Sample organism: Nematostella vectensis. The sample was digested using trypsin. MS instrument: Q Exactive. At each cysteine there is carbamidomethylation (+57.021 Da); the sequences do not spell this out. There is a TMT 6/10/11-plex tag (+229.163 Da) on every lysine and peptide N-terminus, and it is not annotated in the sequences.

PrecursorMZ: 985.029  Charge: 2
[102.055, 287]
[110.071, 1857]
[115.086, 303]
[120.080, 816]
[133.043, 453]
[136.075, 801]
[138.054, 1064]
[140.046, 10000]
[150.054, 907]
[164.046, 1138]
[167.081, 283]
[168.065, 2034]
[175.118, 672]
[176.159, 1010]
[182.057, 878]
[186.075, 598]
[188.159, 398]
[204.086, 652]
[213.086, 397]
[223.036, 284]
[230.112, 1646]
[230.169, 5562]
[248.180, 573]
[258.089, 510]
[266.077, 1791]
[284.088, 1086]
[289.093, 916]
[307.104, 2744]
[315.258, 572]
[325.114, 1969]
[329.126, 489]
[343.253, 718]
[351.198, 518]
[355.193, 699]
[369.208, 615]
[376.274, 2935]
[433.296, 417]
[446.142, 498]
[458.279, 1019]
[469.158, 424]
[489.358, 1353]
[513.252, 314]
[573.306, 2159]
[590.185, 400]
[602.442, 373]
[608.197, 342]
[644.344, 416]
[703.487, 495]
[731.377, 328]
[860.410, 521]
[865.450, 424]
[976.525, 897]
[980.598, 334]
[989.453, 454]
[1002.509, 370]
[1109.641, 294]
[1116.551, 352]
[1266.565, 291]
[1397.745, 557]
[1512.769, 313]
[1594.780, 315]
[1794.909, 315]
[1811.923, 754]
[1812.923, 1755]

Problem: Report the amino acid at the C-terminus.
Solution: That is lysine (K).

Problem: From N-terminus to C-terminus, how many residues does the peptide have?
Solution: The peptide has 14 residues.

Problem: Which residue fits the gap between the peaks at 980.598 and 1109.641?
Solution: Gap 129.043: glutamate (E), residue mass 129.043.

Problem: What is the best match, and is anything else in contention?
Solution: LDDASEEGGYTILK
Conf.: confident, 99%

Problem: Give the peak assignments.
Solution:
  102.055 imm. E
  136.075 imm. Y
  230.169 tag ion
  315.258 a1
  343.253 b1
  376.274 y1
  458.279 b2
  489.358 y2
  573.306 b3
  602.442 y3
  644.344 b4
  703.487 y4
  731.377 b5
  860.410 b6
  980.598 y7
  989.453 b7
  1109.641 y8
  1266.565 b10

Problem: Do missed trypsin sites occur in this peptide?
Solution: There are none.

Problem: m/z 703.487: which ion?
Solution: The m/z 703.487 peak is y4, meaning the last 4 residues (TILK), charge 1+.

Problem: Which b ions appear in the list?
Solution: b1, b2, b3, b4, b5, b6, b7 and b10.

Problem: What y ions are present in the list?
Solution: y1, y2, y3, y4, y7 and y8.